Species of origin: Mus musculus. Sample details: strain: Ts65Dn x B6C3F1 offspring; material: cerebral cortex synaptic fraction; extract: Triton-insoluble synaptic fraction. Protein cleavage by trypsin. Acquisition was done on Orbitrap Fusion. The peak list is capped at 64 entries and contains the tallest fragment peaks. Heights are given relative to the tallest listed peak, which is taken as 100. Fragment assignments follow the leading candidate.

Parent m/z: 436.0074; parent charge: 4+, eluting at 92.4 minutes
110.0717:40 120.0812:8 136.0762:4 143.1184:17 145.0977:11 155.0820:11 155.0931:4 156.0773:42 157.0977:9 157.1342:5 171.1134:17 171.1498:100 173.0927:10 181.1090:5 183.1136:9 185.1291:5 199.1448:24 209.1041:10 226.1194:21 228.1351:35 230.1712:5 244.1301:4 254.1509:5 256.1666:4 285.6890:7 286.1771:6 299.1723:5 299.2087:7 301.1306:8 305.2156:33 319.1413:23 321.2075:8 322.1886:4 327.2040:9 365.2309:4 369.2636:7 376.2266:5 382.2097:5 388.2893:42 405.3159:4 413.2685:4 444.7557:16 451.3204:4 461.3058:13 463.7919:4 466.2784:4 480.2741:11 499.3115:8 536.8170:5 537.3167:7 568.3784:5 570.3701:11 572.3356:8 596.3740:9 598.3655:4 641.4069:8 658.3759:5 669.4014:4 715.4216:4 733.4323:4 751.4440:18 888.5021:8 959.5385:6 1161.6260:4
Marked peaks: immonium H (110.07); immonium Y (136.08); int. VA-CO (143.12); int. AT-CO (145.10); int. AT-H2O (155.08); y1 (156.08); int. GV (157.10); int. AL-CO (157.13); int. VA (171.11); a2 (171.15); int. AT (173.09); int. AH-CO (181.11); int. AL (185.13); b2 (199.14); int. AH (209.10); int. ATA-H2O (226.12); int. VAG (228.14); int. ATA (244.13); int. ALA (256.17); int. TAL (286.18); int. AGVA (299.17); a4 (299.21); y2-H2O (301.13); cleaved tag (305.22); y2 (319.14); int. LAH (322.19); b4 (327.20); y3²⁺ (376.23); y4²⁺ (444.76); y5²⁺ (480.27); y6²⁺ (536.82); int. K(tmtpro)Y-CO (568.38); int. HK(tmtpro) (570.37); y7²⁺ (572.34); int. K(tmtpro)Y (596.37); int. AHK(tmtpro) (641.41); y9²⁺ (658.38); b8 (669.40); y3-H2O (733.43); y3 (751.44); y4 (888.50); y5 (959.54)
Best hit: VVAGVATALAHK(tmtpro)YH [near certain]
Modifications: a TMTpro tag on K12; Molecular formula: C74[13C]7H130N20[15N]2O20; Monoisotopic mass: 1740.0007 Da; Intensity explained: 78%; Observed mass: 1740.000 Da